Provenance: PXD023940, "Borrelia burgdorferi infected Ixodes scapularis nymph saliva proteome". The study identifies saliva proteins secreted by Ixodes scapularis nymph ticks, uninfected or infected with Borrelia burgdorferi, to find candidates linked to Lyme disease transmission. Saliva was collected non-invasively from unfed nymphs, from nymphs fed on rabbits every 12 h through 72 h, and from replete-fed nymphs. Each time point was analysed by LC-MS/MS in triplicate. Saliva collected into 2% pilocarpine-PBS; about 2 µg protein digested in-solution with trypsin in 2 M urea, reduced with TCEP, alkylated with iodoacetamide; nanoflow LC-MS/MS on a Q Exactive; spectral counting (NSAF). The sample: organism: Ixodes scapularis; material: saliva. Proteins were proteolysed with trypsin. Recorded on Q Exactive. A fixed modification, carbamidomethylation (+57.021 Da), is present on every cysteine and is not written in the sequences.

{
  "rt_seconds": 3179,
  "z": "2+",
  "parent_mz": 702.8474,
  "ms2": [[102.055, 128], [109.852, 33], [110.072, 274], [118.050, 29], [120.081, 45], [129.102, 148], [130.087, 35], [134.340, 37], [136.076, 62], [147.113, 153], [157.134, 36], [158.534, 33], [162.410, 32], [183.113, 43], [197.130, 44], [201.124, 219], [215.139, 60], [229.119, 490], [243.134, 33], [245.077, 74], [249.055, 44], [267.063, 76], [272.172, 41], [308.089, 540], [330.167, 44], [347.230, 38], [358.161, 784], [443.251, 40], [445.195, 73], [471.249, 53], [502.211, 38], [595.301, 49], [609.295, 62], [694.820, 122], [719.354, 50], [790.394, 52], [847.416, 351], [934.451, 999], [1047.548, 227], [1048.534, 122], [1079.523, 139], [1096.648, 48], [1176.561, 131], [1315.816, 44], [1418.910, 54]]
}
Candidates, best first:
- LDEISGANEESIK	firm
Mods: none | Share of listed intensity explained: 61% | Bonds covered: 8 of 12
Annotated peaks: 147.113 -> y1; 347.230 -> y3; 719.354 -> y6; 790.394 -> y7; 847.416 -> y8; 934.451 -> y9; 229.119 -> b2; 358.161 -> b3; 471.249 -> b4; 129.102 -> y1-H2O; 130.087 -> y1-NH3; 201.124 -> a2; 330.167 -> a3; 443.251 -> a4; 215.139 -> int. EI-CO; 243.134 -> int. EI; 245.077 -> int. DE; 445.195 -> int. DEIS; 102.055 -> immonium E